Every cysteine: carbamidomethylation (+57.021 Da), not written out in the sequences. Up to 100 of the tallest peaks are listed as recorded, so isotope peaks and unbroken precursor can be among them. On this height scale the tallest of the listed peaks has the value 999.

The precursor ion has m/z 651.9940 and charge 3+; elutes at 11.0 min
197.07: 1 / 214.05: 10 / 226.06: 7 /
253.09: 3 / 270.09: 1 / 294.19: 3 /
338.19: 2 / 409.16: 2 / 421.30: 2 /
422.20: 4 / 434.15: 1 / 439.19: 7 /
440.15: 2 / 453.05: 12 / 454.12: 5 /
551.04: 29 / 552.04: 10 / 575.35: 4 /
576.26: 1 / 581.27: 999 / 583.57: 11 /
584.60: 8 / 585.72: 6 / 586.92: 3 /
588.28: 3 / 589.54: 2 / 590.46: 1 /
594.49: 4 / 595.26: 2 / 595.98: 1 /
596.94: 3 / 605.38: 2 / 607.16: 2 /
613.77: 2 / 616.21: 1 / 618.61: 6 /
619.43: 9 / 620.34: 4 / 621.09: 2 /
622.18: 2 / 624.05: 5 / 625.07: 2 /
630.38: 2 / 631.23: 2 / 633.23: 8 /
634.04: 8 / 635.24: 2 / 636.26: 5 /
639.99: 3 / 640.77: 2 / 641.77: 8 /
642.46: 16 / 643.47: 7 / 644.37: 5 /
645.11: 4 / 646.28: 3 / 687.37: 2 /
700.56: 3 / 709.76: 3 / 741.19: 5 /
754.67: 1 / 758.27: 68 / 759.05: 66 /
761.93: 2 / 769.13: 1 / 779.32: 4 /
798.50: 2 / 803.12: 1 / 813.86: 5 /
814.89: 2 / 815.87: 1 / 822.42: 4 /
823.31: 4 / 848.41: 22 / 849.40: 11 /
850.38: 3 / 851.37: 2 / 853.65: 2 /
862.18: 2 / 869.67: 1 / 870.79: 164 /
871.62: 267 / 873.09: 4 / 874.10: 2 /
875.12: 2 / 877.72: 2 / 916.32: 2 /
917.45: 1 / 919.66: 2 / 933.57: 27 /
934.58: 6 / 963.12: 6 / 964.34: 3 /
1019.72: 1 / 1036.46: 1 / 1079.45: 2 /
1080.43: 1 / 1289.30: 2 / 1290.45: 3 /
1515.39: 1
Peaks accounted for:
- 758.27: y13++
- 870.79: y15++
- 581.27: y15+++
Proposed peptide: VNPQPEPIYTDGENRPK - 60%

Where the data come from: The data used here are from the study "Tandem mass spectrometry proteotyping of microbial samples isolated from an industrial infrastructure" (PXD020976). The digest was prepared with trypsin. Analysis was carried out on LTQ Orbitrap. Expect fragment mass errors of up to 0.5 m/z.